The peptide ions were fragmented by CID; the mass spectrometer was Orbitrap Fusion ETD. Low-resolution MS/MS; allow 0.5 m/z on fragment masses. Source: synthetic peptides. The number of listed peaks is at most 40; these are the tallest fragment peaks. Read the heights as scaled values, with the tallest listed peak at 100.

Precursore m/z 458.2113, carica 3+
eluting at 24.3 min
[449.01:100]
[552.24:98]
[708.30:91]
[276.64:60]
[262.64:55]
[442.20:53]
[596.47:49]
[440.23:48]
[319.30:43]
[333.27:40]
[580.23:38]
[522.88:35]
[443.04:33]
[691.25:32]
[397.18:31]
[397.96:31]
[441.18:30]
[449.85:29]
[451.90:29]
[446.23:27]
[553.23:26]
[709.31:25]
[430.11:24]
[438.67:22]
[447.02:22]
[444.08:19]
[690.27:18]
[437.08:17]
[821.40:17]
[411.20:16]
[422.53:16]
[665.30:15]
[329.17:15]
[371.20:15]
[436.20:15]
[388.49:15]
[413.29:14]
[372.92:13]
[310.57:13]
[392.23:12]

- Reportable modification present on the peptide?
  No, none to report.

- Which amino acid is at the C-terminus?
  Y, tyrosine.

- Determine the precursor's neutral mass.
  The neutral mass is 1371.612 Da, from (m/z − 1.00728) × 3.

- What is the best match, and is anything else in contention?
  HHNYLQNHFY
Match confidence: secure, 99%
Lower-ranked matches: none

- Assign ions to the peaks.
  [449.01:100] unknown
[552.24:98] b4
[708.30:91] y5
[276.64:60] b4^2
[262.64:55] unknown
[442.20:53] unknown
[596.47:49] b9^2
[440.23:48] unknown
[319.30:43] unknown
[333.27:40] b5^2
[580.23:38] y4
[522.88:35] b8^2
[443.04:33] unknown
[691.25:32] unknown
[397.18:31] b6^2
[397.96:31] unknown
[441.18:30] unknown
[449.85:29] unknown
[451.90:29] unknown
[446.23:27] unknown
[553.23:26] b4+i
[709.31:25] y5+i
[430.11:24] unknown
[438.67:22] unknown
[447.02:22] unknown
[444.08:19] unknown
[690.27:18] unknown
[437.08:17] unknown
[821.40:17] y6
[411.20:16] y6^2
[422.53:16] unknown
[665.30:15] b5
[329.17:15] y2
[371.20:15] b3-H2O
[436.20:15] unknown
[388.49:15] unknown
[413.29:14] unknown
[372.92:13] unknown
[310.57:13] unknown
[392.23:12] unknown

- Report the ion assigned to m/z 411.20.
  The peak at m/z 411.20 is the ion y6^2, which here means the last 6 residues (LQNHFY), charge 2+.

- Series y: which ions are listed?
  y2, y4, y5 and y6.

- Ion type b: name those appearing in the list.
  b4, b5, b6, b8 and b9.